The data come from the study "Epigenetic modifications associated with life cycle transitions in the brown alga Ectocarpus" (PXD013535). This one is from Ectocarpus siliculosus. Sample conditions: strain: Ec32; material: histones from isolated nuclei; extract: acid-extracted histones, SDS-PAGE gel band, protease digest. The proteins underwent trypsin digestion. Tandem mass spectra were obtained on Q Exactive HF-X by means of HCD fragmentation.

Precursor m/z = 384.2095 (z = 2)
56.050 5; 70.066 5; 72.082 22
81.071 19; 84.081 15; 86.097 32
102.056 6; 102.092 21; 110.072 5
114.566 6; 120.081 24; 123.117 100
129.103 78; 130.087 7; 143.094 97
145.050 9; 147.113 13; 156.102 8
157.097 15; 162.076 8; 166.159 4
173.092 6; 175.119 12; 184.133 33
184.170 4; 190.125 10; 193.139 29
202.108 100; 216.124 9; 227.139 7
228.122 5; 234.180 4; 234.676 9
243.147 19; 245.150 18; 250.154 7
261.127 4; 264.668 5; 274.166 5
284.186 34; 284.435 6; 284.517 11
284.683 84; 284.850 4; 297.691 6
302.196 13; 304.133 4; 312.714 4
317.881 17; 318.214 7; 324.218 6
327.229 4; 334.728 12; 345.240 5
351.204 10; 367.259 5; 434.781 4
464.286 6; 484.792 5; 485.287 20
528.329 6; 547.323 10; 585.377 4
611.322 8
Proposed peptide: GVM(+15.99)LGFK
Conf.: 0.99
Molecular formula: C35H58N8O9S
Precursor mass error: -0.4 ppm
Share of listed intensity explained: 23%
From protein: Ribosomal protein L35 (Esi_0391_0021, D7G033)
Location: 60-66
Order not fixed by the main ion series: G1-V2, G5-F6
Ion assignments: 72.08 (imm. V); 84.08 (imm. K-NH3); 86.10 (imm. L/I); 120.08 (imm. F); 129.10 (a2); 130.09 (y1-NH3); 147.11 (y1); 157.10 (b2); 304.13 (b3); 351.20 (y3); 464.29 (y4); 547.32 (y5-CH4SO); 611.32 (y5)